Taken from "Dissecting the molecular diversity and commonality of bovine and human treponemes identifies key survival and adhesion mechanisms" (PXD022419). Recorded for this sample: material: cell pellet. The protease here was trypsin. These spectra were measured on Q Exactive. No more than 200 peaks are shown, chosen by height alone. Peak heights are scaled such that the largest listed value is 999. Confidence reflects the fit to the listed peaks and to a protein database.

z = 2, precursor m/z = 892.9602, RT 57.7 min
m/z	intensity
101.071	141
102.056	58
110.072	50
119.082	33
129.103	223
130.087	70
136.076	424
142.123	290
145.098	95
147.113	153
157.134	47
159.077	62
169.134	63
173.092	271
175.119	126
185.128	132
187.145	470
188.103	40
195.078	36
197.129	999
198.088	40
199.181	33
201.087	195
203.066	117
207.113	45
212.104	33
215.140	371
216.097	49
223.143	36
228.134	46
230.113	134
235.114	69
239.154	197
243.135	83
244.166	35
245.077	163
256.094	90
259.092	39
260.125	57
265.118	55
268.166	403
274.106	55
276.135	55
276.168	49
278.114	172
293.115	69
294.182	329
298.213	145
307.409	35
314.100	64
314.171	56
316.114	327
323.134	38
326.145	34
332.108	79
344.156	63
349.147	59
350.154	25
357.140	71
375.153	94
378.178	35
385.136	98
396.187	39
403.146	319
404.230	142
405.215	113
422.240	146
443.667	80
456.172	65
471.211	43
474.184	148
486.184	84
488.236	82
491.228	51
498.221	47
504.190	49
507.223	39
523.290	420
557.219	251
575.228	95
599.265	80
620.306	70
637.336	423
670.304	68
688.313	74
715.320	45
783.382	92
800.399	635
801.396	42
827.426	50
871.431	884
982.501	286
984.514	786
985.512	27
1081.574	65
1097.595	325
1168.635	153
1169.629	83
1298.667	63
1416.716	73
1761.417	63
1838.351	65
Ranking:
  ITASDEALLAYNTQFK (99%)
Calculated mass: 1783.8992 Da
Intensity explained: 77%
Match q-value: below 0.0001
Source protein: Uncharacterized protein (HMPREF9195_00429, A0AA87NTM1)
Measured neutral mass: 1783.906 Da
What each peak is: 101.07: immonium Q; 102.06: immonium E; 129.10: y1-H2O; 130.09: y1-NH3; 136.08: immonium Y; 145.10: int. TA-CO; 147.11: y1; 157.13: int. AL-CO; 159.08: int. AS; 173.09: int. TA; 185.13: int. AL; 187.15: a2; 188.10: int. NT-CO; 197.13: b2-H2O; 198.09: int. NT-H2O; 201.09: int. EA; 203.07: int. SD; 212.10: int. TQ-H2O; 215.14: b2; 216.10: int. NT; 230.11: int. TQ; 245.08: int. DE; 256.09: int. ASD-H2O; 260.13: int. TAS; 268.17: b3-H2O; 274.11: int. ASD; 276.14: int. QF; 278.11: int. YN; 294.18: y2; 298.21: int. ALL; 314.10: int. SDE-H2O; 314.17: int. EAL; 316.11: int. DEA; 326.15: int. NTQ-H2O; 332.11: int. SDE; 344.16: int. NTQ; 375.15: int. TASD; 403.15: int. ASDE; 404.23: y3-H2O; 405.22: y3-NH3; 422.24: y3; 488.24: b5; 491.23: int. NTQF; 507.22: int. YNTQ; 523.29: y4; 599.27: b6-H2O; 620.31: y5-NH3; 637.34: y5; 670.30: b7-H2O; 688.31: b7; 783.38: b8-H2O; 800.40: y6; 801.40: y6 M+1; 871.43: y7; 984.51: y8; 985.51: y8 M+1; 1097.60: y9; 1168.64: y10; 1169.63: y10 M+1